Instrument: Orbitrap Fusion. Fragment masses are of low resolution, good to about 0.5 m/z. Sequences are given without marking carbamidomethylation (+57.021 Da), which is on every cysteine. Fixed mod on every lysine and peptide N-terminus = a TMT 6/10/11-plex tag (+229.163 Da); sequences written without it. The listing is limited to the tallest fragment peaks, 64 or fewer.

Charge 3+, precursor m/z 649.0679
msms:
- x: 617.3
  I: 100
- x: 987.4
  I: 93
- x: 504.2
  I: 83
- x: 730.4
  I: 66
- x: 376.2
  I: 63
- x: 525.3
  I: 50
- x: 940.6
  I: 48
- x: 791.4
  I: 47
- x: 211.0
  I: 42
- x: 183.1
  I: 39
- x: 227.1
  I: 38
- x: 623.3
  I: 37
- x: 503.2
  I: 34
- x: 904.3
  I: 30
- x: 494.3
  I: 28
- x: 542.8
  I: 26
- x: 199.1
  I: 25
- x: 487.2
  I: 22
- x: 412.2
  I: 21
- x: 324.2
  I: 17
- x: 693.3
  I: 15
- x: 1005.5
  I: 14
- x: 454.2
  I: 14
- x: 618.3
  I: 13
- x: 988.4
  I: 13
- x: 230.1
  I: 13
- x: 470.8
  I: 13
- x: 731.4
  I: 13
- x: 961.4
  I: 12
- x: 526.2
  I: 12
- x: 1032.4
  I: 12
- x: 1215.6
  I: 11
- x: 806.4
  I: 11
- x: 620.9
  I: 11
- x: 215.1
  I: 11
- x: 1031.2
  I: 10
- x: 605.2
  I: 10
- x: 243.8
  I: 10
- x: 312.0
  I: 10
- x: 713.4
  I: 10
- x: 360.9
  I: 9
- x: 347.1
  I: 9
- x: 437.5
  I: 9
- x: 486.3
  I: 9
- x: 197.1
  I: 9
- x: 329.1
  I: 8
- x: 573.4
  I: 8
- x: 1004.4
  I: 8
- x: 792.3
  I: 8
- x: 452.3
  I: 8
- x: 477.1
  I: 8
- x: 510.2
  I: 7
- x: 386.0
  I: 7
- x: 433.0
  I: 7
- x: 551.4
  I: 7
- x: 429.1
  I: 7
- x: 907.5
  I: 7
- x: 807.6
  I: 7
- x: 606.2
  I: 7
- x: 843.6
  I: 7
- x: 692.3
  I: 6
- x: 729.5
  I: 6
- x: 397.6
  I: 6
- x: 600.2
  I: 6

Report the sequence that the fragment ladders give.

Precursor: m/z 649.0679; charge: 3+; neutral mass: 1944.182 Da.

For the y series, read from the C-terminus and start from water plus a proton (19.018):
y1 376.2: +357.2 = K(+229.16)
y2 504.2: +128.0 = Q
y3 617.3: +113.1 = L/I
y4 730.4: +113.1 = L/I
y5 843.6: +113.2 = L/I
y6 940.6: +97.0 = P
Interval from the last y ion to the full peptide (MH+): 1004.6 = a gap (residues unknown)

b ladder, starting at 1.007 for a proton, read from the N-terminus:
b1 329.1: +328.1 = V with the terminal +229.16
b? 510.2: +181.1 = a gap (residues unknown)
b? 623.3: +113.1 = L/I
b? 791.4: +168.1 = a gap (could be A + P, in either order)
b? 904.3: +112.9 = L/I
b? 1005.5: +101.2 = T
b? 1215.6: +210.1 = a gap (could be L/I + P, in either order)

What the steps support is V{181.1}L{168.1}LTPLLLQK; they leave the rest open. Any L could be I.

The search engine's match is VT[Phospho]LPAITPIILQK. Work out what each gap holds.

T[Phospho] weighs 181.014, for the gap of 181.1.
PA weighs 168.090, for the gap of 168.1.
Total: 1944.183 Da calculated, 1944.182 Da from the precursor.

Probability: 99%
Ions assigned: 376.2 [y1], 504.2 [y2], 617.3 [y3], 730.4 [y4], 843.6 [y5], 940.6 [y6], 470.8 [y6++], 329.1 [b1], 510.2 [b2], 623.3 [b3], 360.9 [b4++], 791.4 [b5], 904.3 [b6], 1005.5 [b7], 503.2 [b7++], 1215.6 [b9], 486.3 [y2-H2O], 487.2 [y2-NH3], 713.4 [y4-NH3], 412.2 [b2-H3PO4], 525.3 [b3-H3PO4], 605.2 [b3-H2O], 806.4 [b6-H3PO4], 907.5 [b7-H3PO4], 454.2 [b7-H3PO4++], 494.3 [b7-H2O++], 542.8 [b8-H2O++], 692.3 [a4], 526.2 [b3-H3PO4 isotope], 618.3 [y3 isotope], 731.4 [y4 isotope], 792.3 [b5 isotope], 807.6 [b6-H3PO4 isotope]